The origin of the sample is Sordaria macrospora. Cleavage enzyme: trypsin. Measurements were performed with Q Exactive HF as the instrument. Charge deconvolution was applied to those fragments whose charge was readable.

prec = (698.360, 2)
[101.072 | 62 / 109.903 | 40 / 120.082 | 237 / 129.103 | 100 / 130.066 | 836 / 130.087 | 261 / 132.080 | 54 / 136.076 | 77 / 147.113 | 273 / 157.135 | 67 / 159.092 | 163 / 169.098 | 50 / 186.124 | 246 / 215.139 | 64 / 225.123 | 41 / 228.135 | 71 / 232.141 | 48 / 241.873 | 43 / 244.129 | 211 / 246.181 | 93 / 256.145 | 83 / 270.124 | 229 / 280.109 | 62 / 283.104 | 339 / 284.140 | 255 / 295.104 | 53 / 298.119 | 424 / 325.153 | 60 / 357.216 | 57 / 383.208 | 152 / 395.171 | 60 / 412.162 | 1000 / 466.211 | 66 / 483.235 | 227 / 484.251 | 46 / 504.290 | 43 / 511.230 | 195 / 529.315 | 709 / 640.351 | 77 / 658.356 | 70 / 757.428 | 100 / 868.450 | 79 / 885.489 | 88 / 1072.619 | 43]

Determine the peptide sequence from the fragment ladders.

The neutral mass is 1394.705 Da for the 2+ precursor at m/z 698.360.

Beginning at water plus a proton (19.018), read the y ions from the C-terminus:
y1 147.113: +128.095 = K
y2 246.181: +99.068 = V
y4 529.315: +283.134 = possibly P + W
y5 658.356: +129.041 = E
y6 757.428: +99.072 = V
y7 885.489: +128.061 = Q
Delta (MH+ - last y): 510.22 = a gap, not read here

b ions, from the N-terminus, starting at a proton (1.007):
b? 298.119: +297.112 = a gap, not read here
b? 412.162: +114.043 = N
b? 511.230: +99.068 = V

Partial sequence: (297.112 Da)NVQVE(283.134 Da)VK.

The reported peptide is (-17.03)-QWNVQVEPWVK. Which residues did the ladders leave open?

Gap 297.112 -> (-17.03)-QW (297.111)
Gap 283.134 -> PW (283.132)
Its calculated mass is 1394.698 Da, and the precursor gives 1394.705.

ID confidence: good, 90%
Matched peaks:
412.162 → b(3)
529.315 → y(4)
298.119 → b(2)
147.113 → y(1)
130.087 → y(1)-NH3
284.140 → internal PW
270.124 → a(2)
483.235 → a(4)
511.230 → b(4)
159.092 → imm. W
383.208 → internal PWV
757.428 → y(6)
129.103 → y(1)-H2O
246.181 → y(2)
885.489 → y(7)
256.145 → internal PW-CO
868.450 → y(7)-NH3
640.351 → y(5)-H2O
228.135 → internal VQ
658.356 → y(5)
101.072 → imm. Q
280.109 → b(2)-H2O